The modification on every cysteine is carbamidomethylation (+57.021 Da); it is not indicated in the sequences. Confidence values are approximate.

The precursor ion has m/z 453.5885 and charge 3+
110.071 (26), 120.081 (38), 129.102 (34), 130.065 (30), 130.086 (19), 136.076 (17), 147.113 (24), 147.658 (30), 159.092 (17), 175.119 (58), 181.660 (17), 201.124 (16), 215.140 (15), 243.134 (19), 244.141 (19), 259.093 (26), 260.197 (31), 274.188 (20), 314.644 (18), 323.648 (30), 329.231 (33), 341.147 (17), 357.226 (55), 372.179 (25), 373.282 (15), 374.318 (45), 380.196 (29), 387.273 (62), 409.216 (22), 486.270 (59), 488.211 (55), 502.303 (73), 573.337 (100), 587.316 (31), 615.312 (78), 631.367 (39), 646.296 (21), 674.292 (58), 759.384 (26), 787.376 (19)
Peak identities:
- y1-H2O, 129.102
- y1-NH3, 130.086
- y1, 147.113
- b2, 244.141
- y2, 260.197
- a3, 329.231
- b3, 357.226
- internal IEE, 372.179
- y3, 373.282
- b4, 486.270
- a5, 587.316
- b5, 615.312
- y5, 631.367
Potential peptides: {"RSIEELEELLK": "99%"}
PTMs: none | Chemical formula: C59H103N15O21 | Monoisotopic mass: 1357.7453 Da | Precursor mass error: -1.2 ppm | Intensity explained: 34% | Cleavages seen: 8 of 10 | From protein: RNA polymerase-binding protein RbpA (rbpA, P9WHJ5) | Protein's organism: Mycobacterium tuberculosis | Observed mass: 1357.744 Da | Residues whose order the peaks leave open: R1-S2

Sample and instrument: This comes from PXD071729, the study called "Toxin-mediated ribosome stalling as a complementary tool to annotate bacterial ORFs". Organism: Mycobacterium tuberculosis H37Rv. Proteins were subjected to digestion with trypsin. For these measurements the instrument was Orbitrap Eclipse.